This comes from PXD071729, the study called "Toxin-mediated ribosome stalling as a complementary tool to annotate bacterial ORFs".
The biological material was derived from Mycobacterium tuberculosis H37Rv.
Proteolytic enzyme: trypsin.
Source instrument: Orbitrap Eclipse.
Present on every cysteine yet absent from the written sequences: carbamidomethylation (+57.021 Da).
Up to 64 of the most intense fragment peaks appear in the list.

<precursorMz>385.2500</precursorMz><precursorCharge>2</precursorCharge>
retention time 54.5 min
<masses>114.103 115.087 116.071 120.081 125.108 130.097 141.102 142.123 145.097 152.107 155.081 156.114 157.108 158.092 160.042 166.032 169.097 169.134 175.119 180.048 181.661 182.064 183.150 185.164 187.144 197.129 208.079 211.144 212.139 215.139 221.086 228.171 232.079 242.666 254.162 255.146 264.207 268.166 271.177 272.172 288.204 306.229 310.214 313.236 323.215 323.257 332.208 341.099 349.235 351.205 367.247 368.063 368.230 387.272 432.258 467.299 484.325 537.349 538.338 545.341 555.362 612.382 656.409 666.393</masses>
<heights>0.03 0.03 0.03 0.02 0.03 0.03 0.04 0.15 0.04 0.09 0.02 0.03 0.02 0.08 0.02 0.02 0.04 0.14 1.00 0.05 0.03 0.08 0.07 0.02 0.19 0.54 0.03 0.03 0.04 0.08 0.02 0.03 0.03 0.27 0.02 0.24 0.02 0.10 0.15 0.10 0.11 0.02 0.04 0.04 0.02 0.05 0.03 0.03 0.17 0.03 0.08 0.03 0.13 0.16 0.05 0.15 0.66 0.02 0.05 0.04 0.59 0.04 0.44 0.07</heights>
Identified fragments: 175.119 (y1 +R), 288.204 (y2 +I), 387.272 (y3 +V), 484.325 (y4 +P), 242.666 (y4^2), 555.362 (y5 +A), 656.409 (y6 +T), 215.139 (b2 +LT), 157.108 (y1-H2O), 158.092 (y1-NH3), 271.177 (y2-NH3), 467.299 (y4-NH3), 538.338 (y5-NH3), 197.129 (b2-H2O), 268.166 (b3-H2O), 187.144 (a2), 141.102 (int(AP-CO)), 169.097 (int(AP)), 310.214 (int(PVI))
Matches:
* LTAPVIR (0.99)
Elemental formula: C35H64N10O9
Calculated mass: 768.4858 Da
Matched intensity: 67%
Bonds covered: 6 of 6
From protein: Probable fatty acid synthase Fas (Fatty acid synthetase) (fas, P95029)
Location: 353-359
Taxon: Mycobacterium tuberculosis